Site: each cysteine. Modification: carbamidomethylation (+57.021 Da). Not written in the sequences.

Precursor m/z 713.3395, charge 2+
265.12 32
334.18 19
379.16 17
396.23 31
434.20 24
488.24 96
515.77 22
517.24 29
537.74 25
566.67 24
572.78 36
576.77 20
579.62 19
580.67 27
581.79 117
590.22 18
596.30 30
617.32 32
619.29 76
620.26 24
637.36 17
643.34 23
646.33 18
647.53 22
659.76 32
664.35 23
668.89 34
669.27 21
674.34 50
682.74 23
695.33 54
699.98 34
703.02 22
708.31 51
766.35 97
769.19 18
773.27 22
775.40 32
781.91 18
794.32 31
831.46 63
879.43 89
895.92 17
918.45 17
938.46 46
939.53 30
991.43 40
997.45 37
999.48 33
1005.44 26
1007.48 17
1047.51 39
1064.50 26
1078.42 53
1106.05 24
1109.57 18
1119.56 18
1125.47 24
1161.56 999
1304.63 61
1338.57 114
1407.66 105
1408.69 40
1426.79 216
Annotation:
488.24	y4+
766.35	y6+
879.43	y7+
1007.48	y8+
1064.50	y9+
1161.56	y10+
265.12	b2+
938.46	b8+
572.78	y10-NH3++
396.23	PGQL internal
Sequence: YTPGQLFMPEDK [99%]
Mods: none
Molecular formula: C65H96N14O20S
Error: -0.1 ppm
Intensity explained: 42%
Bonds covered: 6 of 11
Precursor neutral mass: 1424.664 Da

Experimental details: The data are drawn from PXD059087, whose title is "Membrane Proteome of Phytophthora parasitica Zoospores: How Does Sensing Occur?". Sample organism: Phytophthora nicotianae. Sample details: material: zoospore flagella membrane fraction; time: zoospore stage; medium: V8 liquid medium, then 2% water agar for 7 days, zoospores released in water; extract: membrane-enriched (Mem-PER), SDS-PAGE gel band in-gel tryptic digest. Protease: trypsin. Data acquired on timsTOF Pro.